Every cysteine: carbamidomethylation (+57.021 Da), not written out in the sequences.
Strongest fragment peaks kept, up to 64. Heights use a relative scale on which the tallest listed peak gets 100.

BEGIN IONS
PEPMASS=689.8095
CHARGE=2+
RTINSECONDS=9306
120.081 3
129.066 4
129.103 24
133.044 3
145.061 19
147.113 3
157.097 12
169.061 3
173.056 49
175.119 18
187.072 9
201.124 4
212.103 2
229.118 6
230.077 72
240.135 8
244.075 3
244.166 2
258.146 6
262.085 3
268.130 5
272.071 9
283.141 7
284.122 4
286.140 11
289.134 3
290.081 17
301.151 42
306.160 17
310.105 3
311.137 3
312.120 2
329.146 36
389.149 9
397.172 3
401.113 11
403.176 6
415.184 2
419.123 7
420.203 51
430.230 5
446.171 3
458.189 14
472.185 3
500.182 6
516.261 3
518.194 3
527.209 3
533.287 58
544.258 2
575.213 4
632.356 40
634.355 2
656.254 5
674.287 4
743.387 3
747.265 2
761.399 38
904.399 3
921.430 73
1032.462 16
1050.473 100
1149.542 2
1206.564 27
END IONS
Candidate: [Carbamyl]-EGVECEVINMR, high
Calculated mass: 1377.6017 Da
Intensity explained: 89%
Backbone bonds with an ion: 10 of 10
Species: Homo sapiens
Measured neutral mass: 1377.604 Da
Residues whose order the peaks leave open: none
Peak labels:
* 129.103 = internal GV-28
* 133.044 = imm(C(cam))
* 145.061 = a1
* 157.097 = internal GV
* 173.056 = b1
* 175.119 = y1
* 201.124 = internal VE-28
* 229.118 = internal VE
* 230.077 = b2
* 262.085 = internal EC-28
* 268.130 = internal GVE-18
* 272.071 = internal EC-18
* 286.140 = internal GVE
* 289.134 = y2-17
* 290.081 = internal EC
* 301.151 = a3
* 306.160 = y2
* 311.137 = b3-18
* 329.146 = b3
* 389.149 = internal VEC
* 401.113 = internal ECE-18
* 403.176 = y3-17
* 419.123 = internal ECE
* 420.203 = y3
* 446.171 = internal GVEC
* 458.189 = b4
* 516.261 = y4-17
* 518.194 = internal VECE
* 533.287 = y4
* 632.356 = y5
* 743.387 = y6-18
* 747.265 = b6
* 761.399 = y6
* 904.399 = y7-17
* 921.430 = y7
* 1032.462 = y8-18
* 1050.473 = y8
* 1149.542 = y9
* 1206.564 = y10

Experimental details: Source species: Homo sapiens. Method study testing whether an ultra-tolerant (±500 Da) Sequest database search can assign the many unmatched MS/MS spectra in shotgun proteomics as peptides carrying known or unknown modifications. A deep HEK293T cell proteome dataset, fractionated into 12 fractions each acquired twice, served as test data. The sample: strain: HEK293T; material: cells; method: Q Exactive, data-dependent MS/MS. Proteins were digested with trypsin. The spectra were recorded with HCD fragmentation.